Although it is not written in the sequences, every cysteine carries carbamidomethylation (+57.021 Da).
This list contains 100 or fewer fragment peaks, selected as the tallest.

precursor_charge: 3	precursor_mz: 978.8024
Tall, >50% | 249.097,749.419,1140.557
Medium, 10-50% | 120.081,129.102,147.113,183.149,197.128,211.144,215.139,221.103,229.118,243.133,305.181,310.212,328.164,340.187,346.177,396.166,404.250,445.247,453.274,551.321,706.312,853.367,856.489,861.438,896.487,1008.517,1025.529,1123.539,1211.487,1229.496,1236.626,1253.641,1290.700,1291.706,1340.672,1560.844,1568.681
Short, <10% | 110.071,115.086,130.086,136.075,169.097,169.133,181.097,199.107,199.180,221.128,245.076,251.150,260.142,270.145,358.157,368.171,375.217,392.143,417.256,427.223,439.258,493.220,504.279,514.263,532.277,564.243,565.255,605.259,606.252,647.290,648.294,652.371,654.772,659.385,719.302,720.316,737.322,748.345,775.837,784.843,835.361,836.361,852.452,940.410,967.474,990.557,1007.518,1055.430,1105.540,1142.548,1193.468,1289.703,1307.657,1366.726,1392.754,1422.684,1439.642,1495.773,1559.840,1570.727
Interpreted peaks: 147.113 is y1 | 305.181 is y3 | 404.250 is y4 | 551.321 is y5 | 652.371 is y6 | 749.419 is y7 | 375.217 is y7^2+ | 896.487 is y8 | 1025.529 is y9 | 1140.557 is y10 | 1253.641 is y11 | 1366.726 is y12 | 1495.773 is y13 | 260.142 is b2 | 605.259 is b5 | 706.312 is b6 | 853.367 is b7 | 940.410 is b8 | 1055.430 is b9 | 1229.496 is b11 | 1439.642 is b13 | 720.316 is b13^2+ | 1568.681 is b14 | 784.843 is b14^2+ | 129.102 is y1-H2O | 130.086 is y1-NH3 | 1007.518 is y9-H2O | 1008.517 is y9-NH3 | 1123.539 is y10-NH3 | 1236.626 is y11-NH3 | 835.361 is b7-H2O | 836.361 is b7-NH3 | 1211.487 is b11-H2O | 606.252 is b11-H2O^2+ | 654.772 is b12-H2O^2+ | 775.837 is b14-H2O^2+ | 181.097 is int. PT-H2O | 183.149 is int. PI-CO | 199.107 is int. PT | 211.144 is int. PI | 215.139 is int. IE-CO | 229.118 is int. ID | 243.133 is int. IE | 245.076 is int. DE | 328.164 is int. FPT-H2O | 340.187 is int. PIE | 346.177 is int. FPT | 392.143 is int. DEF | 445.247 is int. PTFV | 453.274 is int. PIEI | 532.277 is int. PTFVS | 120.081 is imm(F)
Peptide matches:
  MKESETFSDSSPIEIIDEFPTFVSAK (secure)
Matched intensity: 65%
Cleavages seen: 19 of 25
Protein match: Reticulon-4 (Rtn4, Q99P72)
Protein positions: 829-854
Organism: Mus musculus
Order taken from the database: M1-K2, E3-E5, P12-I13, S24-A25

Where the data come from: Biological source: Mus musculus. The proteins were cleaved with trypsin. Spectra were recorded on Orbitrap Exploris 480 using HCD fragmentation.